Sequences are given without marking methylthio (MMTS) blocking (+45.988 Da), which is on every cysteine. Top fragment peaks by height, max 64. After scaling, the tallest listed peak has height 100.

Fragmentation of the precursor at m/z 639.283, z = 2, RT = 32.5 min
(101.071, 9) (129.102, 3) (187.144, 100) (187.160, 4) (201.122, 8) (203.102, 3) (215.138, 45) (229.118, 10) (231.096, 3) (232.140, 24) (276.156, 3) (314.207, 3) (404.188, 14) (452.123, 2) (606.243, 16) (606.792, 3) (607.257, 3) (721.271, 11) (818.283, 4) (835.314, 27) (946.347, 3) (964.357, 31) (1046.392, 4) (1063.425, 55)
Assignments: a(2)+ (187.144); int(VE-CO) (201.122); b(2)+ (215.138); int(VE) (229.118); y(2)+ (232.140); b(3)+ (314.207); y(4)+ (404.188); y(6)+ (606.243); y(7)+ (721.271); y(8)-NH3+ (818.283); y(8)+ (835.314); y(9)-H2O+ (946.347); y(9)+ (964.357); y(10)-NH3+ (1046.392); y(10)+ (1063.425)
Sequence: TIVENDSDGDGR, 0.99
Formula: C49H80N16O24; Share of listed intensity explained: 91%; Backbone bonds with an ion: 7 of 11; Organism: Saccharomyces cerevisiae

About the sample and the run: Sample organism: Saccharomyces cerevisiae. Recorded for this sample: material: whole cell lysate, affinity pulldown eluate; medium: YPD; time: mid-exponential phase. Proteins were subjected to digestion with trypsin. Instrument of acquisition: Q Exactive.